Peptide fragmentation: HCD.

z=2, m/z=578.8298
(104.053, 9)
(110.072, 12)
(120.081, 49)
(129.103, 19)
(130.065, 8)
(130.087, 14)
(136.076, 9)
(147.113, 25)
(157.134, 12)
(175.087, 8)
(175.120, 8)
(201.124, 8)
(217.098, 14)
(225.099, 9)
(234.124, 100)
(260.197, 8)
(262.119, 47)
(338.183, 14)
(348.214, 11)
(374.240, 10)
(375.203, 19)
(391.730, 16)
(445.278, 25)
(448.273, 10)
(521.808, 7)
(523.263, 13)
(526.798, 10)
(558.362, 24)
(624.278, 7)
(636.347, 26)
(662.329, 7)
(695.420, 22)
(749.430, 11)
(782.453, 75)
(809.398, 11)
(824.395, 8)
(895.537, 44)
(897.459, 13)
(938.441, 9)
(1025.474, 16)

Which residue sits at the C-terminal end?
Lysine, written K.

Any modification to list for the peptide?
No reportable modification.

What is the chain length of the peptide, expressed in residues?
10 residues long.

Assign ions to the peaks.
147.11  y1 +K
260.20  y2 +I
374.24  y3 +N
445.28  y4 +A
558.36  y5 +L
695.42  y6 +H
348.21  y6^2
782.45  y7 +S
391.73  y7^2
895.54  y8 +I
448.27  y8^2
521.81  y9^2 +F
262.12  b2 +NF
375.20  b3 +I
897.46  b8
129.10  y1-H2O
130.09  y1-NH3
234.12  a2
201.12  int(IS)
225.10  int(SH)
338.18  int(ISH)
110.07  Imm-H
120.08  Imm-F

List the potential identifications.
NFISHLANIK
Confidence: 99%

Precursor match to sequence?
Using the theoretical m/z of 578.8273, one obtains an error of +4.3 ppm.

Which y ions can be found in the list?
y1, y2, y3, y4, y5, y6, y7, y8 and y9.

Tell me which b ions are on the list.
b2, b3 and b8.